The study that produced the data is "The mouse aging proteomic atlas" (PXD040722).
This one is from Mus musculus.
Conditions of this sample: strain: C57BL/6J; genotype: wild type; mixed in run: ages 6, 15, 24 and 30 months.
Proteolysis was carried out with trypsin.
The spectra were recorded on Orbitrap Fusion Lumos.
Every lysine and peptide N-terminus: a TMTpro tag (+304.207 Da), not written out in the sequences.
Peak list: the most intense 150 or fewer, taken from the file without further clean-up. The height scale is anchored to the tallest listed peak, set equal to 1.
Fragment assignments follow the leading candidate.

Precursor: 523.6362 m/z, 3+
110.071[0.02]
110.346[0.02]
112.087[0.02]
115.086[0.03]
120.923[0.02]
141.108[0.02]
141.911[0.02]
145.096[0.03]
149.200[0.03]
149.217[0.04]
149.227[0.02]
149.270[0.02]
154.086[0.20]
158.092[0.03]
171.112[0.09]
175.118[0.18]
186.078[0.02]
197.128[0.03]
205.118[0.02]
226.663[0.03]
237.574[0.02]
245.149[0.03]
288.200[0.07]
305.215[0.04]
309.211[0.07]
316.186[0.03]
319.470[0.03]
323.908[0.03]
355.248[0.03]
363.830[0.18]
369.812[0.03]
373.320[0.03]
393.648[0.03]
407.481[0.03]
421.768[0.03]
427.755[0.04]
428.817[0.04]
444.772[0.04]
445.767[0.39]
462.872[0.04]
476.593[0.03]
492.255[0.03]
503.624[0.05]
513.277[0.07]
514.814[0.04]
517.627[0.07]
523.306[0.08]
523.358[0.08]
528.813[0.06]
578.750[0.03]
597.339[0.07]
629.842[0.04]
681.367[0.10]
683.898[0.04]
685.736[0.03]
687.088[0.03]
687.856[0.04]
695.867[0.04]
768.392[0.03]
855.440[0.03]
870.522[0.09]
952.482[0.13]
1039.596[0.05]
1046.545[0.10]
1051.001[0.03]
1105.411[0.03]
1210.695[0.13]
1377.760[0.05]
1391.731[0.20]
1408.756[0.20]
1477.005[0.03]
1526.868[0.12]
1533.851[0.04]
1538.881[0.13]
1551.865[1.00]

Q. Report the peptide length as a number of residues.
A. A total of 12 residues.

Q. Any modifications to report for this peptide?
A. No.

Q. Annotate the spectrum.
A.
175.118: y1+ +R
513.277: y5+
681.367: y7+ +PA
768.392: y8+ +S
952.482: y10+ +PS
309.211: b2++ +RR
444.772: b5++ +PSS
528.813: b7++ +PA
1210.695: b9+ +PG
158.092: y1-NH3+
870.522: b5-H2O+
1039.596: b7-NH3+
597.339: b9-NH3++
1377.760: b11-NH3+
517.627: prec-H2O+++
112.087: R-NH3 immonium
305.215: intact tag

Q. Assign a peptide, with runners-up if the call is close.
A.
1. RRPSSPAPGPSR, almost certain, 99%